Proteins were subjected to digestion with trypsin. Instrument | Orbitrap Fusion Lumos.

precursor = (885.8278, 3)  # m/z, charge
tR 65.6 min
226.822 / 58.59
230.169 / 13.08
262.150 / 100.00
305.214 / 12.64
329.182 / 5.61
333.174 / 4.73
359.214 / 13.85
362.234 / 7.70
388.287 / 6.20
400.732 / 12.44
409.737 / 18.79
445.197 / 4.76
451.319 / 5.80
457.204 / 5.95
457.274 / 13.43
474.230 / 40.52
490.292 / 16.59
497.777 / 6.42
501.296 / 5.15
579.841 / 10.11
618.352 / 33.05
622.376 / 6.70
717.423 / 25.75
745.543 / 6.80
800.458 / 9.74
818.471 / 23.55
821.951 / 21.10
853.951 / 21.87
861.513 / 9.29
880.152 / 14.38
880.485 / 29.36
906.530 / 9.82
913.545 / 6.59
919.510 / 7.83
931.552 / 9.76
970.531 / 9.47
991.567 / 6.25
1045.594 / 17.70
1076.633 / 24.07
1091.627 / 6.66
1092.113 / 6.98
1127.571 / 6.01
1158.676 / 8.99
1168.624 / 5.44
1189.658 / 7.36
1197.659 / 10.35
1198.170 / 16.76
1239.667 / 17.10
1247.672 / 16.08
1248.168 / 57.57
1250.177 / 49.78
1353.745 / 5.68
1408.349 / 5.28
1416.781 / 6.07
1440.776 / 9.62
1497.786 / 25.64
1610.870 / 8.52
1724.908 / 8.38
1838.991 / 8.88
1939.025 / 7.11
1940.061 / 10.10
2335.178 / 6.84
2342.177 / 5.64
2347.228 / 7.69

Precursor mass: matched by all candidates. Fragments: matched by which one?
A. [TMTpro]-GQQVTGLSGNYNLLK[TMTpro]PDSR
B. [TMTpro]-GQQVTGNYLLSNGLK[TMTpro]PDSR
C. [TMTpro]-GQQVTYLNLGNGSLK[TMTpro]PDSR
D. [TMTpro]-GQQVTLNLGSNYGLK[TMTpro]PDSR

Answer: D
Count the b and y ions that match: 12 for A, 13 for B, 12 for C and 22 for D.

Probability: 99%
Labelled peaks: y2 262.150 | y4 474.230 | b3 618.352 | prec-17(3+)+i 880.485 | b4 717.423 | y11 1497.786 | y7 1076.633 | b5 818.471 | y13-18(2+) 853.951 | b7 1045.594 | b17(2+)+i 1198.170 | b2 490.292 | prec-17(3+) 880.152 | tag ion 305.214 | b17(2+) 1197.659 | y5 906.530 | b6 931.552 | b5-18 800.458 | y10 1440.776 | b8 1158.676 | y12 1610.870 | y13 1724.908 | y14(2+) 919.510 | b1 362.234 | y15 1939.025 | b15(2+) 1091.627 | b6-18 913.545 | b11 1416.781 | y4-17 457.204 | y9 1353.745 | int. QVT 329.182